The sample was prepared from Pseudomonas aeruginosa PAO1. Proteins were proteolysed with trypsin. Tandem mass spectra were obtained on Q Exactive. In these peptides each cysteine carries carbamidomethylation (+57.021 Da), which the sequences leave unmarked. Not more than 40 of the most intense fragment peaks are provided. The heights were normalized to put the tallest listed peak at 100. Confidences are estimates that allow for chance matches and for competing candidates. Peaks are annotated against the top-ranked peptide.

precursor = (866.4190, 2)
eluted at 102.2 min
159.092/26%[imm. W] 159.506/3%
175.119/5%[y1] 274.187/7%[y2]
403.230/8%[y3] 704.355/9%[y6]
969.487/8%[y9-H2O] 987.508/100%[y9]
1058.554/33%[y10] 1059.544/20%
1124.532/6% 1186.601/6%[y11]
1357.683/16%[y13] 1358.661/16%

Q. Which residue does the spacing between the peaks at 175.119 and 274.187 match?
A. The peaks are 99.068 apart, matching valine (V) with residue mass 99.068.

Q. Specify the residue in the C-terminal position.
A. Arginine [R].

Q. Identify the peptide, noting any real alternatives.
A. TSWGNQAPSVSVDEVR [99%]

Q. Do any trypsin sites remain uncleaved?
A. Zero missed sites.

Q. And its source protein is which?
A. Probable cytochrome c (PA2266, Q9I1K7), residues 399 to 414.

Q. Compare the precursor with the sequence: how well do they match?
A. The m/z calculates to 866.4185, so the error is +0.6 ppm.